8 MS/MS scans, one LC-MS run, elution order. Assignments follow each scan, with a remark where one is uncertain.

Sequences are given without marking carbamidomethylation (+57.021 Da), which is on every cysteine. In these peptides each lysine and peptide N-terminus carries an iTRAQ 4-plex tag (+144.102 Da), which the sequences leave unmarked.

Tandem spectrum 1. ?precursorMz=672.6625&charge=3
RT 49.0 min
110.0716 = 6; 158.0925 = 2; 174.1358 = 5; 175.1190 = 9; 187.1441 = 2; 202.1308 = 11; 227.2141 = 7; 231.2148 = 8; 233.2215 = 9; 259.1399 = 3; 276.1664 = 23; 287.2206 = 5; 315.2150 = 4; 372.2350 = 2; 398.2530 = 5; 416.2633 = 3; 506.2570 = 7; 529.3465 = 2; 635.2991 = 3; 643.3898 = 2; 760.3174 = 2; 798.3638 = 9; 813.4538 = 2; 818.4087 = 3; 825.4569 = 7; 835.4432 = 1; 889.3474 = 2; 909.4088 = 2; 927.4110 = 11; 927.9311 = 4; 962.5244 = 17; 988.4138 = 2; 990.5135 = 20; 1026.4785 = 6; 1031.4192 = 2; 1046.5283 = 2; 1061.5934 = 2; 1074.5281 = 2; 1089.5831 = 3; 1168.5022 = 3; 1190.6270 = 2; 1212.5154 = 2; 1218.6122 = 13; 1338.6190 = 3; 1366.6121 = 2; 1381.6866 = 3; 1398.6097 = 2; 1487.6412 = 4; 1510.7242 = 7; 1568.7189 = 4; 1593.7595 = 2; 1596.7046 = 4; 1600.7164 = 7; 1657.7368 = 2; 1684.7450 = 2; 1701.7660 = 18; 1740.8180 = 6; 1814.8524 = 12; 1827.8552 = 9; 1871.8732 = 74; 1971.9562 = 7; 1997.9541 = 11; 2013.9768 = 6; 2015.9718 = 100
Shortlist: no confident match

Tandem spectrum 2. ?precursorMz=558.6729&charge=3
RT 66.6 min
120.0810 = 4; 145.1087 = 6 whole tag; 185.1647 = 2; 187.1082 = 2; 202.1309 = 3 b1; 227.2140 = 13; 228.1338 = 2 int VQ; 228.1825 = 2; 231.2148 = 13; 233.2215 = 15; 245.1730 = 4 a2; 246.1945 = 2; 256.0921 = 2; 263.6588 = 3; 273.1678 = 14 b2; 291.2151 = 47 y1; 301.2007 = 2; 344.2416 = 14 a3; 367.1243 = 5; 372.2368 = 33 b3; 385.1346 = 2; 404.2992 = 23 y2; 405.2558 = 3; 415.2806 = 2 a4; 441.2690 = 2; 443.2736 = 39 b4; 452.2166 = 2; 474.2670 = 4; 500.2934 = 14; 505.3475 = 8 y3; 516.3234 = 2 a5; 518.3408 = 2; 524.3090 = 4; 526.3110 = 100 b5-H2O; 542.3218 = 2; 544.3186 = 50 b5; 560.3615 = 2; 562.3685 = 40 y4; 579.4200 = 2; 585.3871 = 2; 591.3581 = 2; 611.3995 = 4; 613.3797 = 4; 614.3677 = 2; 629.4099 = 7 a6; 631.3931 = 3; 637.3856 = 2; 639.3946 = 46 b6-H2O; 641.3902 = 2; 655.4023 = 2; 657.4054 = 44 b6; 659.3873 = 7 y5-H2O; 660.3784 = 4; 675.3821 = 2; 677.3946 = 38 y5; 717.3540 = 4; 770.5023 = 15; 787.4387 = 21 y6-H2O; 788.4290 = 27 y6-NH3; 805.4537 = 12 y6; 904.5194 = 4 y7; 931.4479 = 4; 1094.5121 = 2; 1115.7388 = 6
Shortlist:
- GAVATLLVQN[Deamidated]GTLK | near certain
Formula: C69[13C]6H132N18[15N]2O22
Precursor error: +0.1 ppm
Backbone bonds with an ion: 13 of 13
Source protein: Translation initiation factor IF-2 (infB, Q5F797)
Location: 633-646
Organism: Neisseria gonorrhoeae

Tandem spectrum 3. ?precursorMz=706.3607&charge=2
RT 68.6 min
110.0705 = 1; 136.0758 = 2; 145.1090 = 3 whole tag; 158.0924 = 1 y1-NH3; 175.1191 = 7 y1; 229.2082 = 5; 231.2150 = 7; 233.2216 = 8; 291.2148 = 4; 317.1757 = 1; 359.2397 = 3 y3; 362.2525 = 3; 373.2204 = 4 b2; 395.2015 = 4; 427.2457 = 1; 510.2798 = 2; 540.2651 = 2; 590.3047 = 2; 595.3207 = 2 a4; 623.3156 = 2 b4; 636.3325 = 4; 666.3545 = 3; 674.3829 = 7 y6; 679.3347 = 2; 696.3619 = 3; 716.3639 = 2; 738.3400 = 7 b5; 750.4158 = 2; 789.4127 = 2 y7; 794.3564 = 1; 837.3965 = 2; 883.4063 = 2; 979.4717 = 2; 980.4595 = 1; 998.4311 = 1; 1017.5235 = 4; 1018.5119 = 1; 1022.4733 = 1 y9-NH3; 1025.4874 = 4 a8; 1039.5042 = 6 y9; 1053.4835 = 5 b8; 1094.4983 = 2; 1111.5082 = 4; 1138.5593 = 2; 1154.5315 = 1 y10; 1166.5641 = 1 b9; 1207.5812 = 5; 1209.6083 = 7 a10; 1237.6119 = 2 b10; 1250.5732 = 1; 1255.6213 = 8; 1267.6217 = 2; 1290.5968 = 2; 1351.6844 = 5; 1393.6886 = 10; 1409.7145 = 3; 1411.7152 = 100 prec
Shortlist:
- LDVEDVSELAR and a sodium ion in place of a proton (+21.982 Da), position not fixed by the fragments | very likely

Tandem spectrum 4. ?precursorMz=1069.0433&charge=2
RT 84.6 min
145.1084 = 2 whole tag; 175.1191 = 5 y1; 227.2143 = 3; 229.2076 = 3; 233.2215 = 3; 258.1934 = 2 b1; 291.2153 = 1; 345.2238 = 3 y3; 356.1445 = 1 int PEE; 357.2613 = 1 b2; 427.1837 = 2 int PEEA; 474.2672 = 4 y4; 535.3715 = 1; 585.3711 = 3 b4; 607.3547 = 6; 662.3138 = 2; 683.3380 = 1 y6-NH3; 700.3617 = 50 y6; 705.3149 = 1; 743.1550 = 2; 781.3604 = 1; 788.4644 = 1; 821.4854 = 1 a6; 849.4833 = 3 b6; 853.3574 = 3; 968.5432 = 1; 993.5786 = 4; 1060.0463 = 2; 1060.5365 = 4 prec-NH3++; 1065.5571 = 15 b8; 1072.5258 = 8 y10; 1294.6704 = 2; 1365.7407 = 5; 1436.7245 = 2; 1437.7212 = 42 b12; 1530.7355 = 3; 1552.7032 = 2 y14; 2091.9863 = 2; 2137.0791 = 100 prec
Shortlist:
- LVLDIETDGSIDPEEAVR and a sodium ion in place of a proton (+21.982 Da), position not fixed by the fragments | very likely
Source protein: DNA-directed RNA polymerase subunit alpha (rpoA, Q5F5V2)
Location: 200-217
Organism: Neisseria gonorrhoeae

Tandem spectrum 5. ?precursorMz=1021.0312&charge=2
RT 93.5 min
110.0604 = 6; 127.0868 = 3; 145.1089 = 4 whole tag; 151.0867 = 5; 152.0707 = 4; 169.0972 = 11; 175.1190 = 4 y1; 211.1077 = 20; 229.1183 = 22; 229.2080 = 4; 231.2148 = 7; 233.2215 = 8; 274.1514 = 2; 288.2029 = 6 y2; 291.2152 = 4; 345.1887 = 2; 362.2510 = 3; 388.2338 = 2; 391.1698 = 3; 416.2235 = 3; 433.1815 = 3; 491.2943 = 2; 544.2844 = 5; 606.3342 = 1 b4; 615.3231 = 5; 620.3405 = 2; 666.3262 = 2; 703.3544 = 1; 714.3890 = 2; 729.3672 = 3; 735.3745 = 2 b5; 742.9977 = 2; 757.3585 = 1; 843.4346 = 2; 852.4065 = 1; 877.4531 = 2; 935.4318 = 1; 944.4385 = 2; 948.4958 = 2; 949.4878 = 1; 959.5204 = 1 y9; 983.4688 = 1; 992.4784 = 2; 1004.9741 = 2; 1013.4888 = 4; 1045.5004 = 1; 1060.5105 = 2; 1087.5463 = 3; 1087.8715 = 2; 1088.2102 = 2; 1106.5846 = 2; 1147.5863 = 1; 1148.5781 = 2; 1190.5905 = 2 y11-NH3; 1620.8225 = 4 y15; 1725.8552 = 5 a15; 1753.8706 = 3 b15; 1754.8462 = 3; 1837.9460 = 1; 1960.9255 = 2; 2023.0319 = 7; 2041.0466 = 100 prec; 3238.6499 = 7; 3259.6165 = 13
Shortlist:
- LYANEVPEIAGGMLEIR and a sodium ion in place of a proton (+21.982 Da), position not fixed by the fragments | toss-up

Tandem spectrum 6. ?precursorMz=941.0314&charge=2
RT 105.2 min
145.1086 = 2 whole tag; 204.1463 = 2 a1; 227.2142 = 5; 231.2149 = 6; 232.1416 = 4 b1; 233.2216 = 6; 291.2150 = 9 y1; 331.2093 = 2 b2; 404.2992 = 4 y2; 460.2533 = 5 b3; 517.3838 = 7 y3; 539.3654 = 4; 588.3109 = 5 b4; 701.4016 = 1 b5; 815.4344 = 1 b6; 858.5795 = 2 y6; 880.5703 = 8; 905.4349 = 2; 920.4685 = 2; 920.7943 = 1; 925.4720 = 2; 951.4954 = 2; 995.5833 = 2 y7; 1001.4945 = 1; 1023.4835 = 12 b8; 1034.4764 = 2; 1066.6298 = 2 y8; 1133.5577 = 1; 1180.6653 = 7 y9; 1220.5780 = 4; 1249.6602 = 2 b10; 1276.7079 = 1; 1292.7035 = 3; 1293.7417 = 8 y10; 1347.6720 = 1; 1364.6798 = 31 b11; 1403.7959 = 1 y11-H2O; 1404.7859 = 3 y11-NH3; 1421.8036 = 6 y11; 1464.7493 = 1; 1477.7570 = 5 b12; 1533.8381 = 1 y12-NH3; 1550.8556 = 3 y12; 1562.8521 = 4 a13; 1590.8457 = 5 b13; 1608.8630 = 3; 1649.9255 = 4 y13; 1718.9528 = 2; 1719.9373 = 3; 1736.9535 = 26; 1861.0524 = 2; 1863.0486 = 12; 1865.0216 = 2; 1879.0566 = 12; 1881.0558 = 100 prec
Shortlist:
- SVEQLNADLLDLLK, carrying a sodium ion in place of a proton (+21.982 Da) at an undetermined site | very likely
Source protein: Large ribosomal subunit protein uL29 (rpmC, Q5F5T5)
Location: 10-23
Organism: Neisseria gonorrhoeae

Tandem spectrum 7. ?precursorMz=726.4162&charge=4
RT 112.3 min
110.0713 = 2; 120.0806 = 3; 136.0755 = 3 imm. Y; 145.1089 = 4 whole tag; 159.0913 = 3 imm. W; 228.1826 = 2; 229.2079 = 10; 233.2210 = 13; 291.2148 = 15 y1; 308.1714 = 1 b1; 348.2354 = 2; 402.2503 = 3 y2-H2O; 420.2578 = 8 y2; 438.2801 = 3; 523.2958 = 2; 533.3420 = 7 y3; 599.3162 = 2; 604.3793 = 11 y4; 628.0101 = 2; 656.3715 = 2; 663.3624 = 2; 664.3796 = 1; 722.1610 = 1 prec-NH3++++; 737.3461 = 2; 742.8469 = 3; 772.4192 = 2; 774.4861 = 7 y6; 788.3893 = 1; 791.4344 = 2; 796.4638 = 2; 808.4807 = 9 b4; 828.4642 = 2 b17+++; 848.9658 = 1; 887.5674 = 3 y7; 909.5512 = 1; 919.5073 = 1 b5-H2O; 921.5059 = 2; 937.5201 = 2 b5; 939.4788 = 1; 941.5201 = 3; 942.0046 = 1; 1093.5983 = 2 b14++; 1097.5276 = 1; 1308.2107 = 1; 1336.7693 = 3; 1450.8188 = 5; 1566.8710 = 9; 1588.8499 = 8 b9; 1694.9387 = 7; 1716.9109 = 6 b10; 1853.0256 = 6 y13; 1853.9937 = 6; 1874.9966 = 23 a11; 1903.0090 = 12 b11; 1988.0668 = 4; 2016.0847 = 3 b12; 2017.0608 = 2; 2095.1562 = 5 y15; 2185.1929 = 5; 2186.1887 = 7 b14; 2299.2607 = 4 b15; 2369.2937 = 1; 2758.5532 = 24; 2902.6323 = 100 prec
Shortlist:
- YLKDELEKDQWLLGLALEK and a sodium ion in place of a proton (+21.982 Da), position not fixed by the fragments | very likely

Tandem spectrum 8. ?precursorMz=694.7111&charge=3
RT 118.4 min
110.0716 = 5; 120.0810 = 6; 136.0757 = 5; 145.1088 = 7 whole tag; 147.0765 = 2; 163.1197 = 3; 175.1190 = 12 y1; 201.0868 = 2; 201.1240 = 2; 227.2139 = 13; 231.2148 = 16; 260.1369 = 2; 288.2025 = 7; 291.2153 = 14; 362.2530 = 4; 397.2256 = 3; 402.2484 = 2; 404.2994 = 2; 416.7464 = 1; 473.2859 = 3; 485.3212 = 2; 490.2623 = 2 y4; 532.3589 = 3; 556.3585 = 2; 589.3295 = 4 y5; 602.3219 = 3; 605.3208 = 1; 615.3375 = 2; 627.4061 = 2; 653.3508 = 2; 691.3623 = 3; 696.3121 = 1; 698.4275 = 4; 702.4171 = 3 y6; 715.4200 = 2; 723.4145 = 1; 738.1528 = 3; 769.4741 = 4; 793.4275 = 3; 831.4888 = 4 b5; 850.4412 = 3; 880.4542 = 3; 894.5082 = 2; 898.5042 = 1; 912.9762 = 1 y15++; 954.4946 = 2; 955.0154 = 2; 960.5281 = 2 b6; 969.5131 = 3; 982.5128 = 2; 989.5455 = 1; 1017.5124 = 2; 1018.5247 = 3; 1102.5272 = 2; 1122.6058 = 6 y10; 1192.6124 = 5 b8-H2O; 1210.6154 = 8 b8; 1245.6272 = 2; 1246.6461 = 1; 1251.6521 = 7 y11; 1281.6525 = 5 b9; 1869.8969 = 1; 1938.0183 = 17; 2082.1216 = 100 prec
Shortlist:
- LKEGDEVEAVIVTVDR and a sodium ion in place of a proton (+21.982 Da), position not fixed by the fragments | very likely

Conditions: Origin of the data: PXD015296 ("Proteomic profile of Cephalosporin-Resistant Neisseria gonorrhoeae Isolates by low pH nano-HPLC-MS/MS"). Organism(s): Neisseria gonorrhoeae. Sample conditions: material: cells; medium: GC agar; time: 20 h growth; extract: whole-cell lysate, tryptic peptides; itraq channels: reference strain ATCC 49226 (114) and three cephalosporin-resistant clinical isolates (115, 116, 117). Proteolytic enzyme: trypsin. MS used: Q Exactive.